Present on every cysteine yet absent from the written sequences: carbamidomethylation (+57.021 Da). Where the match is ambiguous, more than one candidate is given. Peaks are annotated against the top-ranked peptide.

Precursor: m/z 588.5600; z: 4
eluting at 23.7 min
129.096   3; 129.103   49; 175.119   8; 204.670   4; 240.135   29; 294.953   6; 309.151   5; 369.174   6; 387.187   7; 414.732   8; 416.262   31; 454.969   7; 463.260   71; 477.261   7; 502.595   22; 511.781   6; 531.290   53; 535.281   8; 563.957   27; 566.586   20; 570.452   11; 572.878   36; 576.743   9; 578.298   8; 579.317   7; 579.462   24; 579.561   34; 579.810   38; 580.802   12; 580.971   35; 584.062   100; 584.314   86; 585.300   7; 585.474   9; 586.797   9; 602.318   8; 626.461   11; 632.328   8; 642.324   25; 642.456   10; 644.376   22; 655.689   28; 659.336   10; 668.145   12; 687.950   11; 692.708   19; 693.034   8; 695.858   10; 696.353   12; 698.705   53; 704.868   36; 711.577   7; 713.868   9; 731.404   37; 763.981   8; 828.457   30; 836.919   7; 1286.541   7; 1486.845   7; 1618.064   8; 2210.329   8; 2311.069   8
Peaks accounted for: 175.119 is y1 +R | 416.262 is y3 +QL | 531.290 is y4 +D | 644.376 is y5 +L | 731.404 is y6 +S | 828.457 is y7 +P | 414.732 is y7++ | 463.260 is y8++ +P | 655.689 is y17+++ | 698.705 is y18+++ +E | 387.187 is b3 +EKE | 585.300 is b10++ | 713.868 is b12++ +KE | 240.135 is b2-H2O | 369.174 is b3-H2O | 704.868 is b12-H2O++ | 584.062 is precursor-H2O++++ | 584.314 is precursor-NH3++++
Suggested sequence: EKEGSEKQRPKEPPSLDQLR
How sure: 90%
Other candidates: none
Modified residues: none; Molecular formula: C99H167N31O35; Error: -5.6 ppm; Intensity explained: 51%; Bonds covered: 10 of 19; Organism: Homo sapiens; Precursor neutral mass: 2350.211 Da; Residues the ladder does not order: E1-K2, G4-P10, K11-E12, Q18-L19

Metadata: The sample was taken from Homo sapiens. The enzyme used for digestion was trypsin. Fragmentation: HCD.